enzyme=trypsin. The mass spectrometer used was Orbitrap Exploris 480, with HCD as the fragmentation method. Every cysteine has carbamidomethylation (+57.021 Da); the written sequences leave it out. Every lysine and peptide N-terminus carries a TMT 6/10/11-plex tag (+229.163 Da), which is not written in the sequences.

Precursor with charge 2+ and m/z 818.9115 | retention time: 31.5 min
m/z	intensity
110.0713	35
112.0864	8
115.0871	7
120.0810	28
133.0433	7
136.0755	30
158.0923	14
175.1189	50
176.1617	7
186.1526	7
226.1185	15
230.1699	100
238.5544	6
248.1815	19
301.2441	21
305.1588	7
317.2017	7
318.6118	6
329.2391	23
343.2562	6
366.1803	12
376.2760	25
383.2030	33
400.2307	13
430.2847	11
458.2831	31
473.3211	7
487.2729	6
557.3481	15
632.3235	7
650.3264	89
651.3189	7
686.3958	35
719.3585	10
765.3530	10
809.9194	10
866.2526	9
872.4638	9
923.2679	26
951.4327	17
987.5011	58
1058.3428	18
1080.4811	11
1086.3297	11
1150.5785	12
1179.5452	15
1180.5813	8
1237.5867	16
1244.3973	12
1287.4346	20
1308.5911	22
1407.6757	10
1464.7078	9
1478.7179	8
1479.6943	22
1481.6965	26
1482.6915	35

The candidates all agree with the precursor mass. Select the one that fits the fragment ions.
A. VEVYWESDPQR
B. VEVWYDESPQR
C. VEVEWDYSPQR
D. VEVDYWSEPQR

Which one? C, VEVEWDYSPQR.

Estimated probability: 99%
Fragment ions: 112.09 imm R-NH3, 136.08 imm Y, 158.09 y1-NH3, 175.12 y1, 226.12 internal PQ, 230.17 cleaved tag, 301.24 a1, 329.24 b1, 383.20 y3-NH3, 400.23 y3, 430.28 a2, 458.28 b2, 557.35 b3, 632.32 y5-H2O, 650.33 y5, 686.40 b4, 765.35 y6, 872.46 b5, 951.43 y7, 987.50 b6, 1080.48 y8, 1150.58 b7, 1179.55 y9, 1237.59 b8, 1308.59 y10